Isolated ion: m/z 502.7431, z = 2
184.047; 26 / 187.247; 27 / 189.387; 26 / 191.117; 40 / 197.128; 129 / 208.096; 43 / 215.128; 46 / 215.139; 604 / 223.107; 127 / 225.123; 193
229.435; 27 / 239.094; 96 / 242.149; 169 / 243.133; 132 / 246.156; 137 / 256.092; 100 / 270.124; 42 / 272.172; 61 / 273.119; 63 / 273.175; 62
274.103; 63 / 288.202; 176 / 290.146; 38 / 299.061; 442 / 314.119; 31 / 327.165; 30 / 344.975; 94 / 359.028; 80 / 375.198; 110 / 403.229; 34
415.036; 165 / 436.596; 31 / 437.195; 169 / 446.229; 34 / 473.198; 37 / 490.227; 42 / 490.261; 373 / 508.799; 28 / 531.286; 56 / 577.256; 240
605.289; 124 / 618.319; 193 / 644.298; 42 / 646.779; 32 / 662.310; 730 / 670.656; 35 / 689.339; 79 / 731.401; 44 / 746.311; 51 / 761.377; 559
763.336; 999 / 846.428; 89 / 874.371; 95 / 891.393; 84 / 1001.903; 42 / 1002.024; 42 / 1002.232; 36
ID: IQWSDEAR
Estimated probability: 99%
Modifications: none; Calculated mass: 1003.4723 Da; Share of listed intensity explained: 30%; Species: Chlorobaculum tepidum; Observed mass: 1003.472 Da
Fragment annotation: 246.156 y2, 375.198 y3, 490.227 y4, 577.256 y5, 763.336 y6, 891.393 y7, 242.149 b2, 473.198 y4-NH3, 746.311 y6-NH3, 874.371 y7-NH3, 437.195 y7-H2O 2+, 225.123 b2-NH3
Likely interfering peptide: EIVGDSIDR, charge 2, m/z 502.26; its peaks: 243.133 b2, 290.146 y2, 403.229 y3, 490.261 y4, 605.289 y5, 662.310 y6, 761.377 y7

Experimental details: The sample was sourced from Chlorobaculum tepidum TLS. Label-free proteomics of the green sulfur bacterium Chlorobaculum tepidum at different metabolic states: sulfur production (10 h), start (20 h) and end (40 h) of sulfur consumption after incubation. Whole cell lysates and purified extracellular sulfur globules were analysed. Sample conditions: material: whole cell lysate; time: 40 hours post incubation. Cleaved with trypsin. The technique used to fragment the peptides was HCD.